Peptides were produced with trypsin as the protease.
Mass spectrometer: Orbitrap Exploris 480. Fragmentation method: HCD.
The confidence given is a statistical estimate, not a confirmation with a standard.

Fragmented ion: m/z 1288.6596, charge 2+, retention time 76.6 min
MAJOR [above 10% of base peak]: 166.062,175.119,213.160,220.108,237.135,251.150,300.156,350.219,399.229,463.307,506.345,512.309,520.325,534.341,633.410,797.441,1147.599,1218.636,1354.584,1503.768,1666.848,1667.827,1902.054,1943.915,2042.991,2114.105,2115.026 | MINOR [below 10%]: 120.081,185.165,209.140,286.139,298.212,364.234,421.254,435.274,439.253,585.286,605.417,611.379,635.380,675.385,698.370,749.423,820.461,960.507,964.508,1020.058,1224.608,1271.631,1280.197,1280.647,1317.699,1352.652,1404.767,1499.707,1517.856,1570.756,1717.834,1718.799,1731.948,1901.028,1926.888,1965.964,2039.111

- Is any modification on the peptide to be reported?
  No modifications to list.

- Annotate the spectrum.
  {"y1 +R": 175.119, "y8": 964.508, "y12": 1352.652, "y13 +F": 1499.707, "y14 +A": 1570.756, "y15 +F": 1717.834, "y17 +PE": 1943.915, "y18 +V": 2042.991, "b2 +VH": 237.135, "b3 +L": 350.219, "b4 +I": 463.307, "b5 +A": 534.341, "b6 +V": 633.410, "y17-NH3": 1926.888, "a2": 209.140, "a5": 506.345, "a6": 605.417, "int HL": 251.150, "int LIA": 298.212, "int HLI": 364.234, "int HLIA": 435.274, "F immonium": 120.081}

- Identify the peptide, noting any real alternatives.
  VHLIAVPEFAFGAMENWGAITFR [0.99]

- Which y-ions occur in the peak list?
  y1, y8, y12, y13, y14, y15, y17 and y18.

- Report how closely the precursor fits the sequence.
  With a calculated m/z of 1288.6596, the error comes to 0.0 ppm.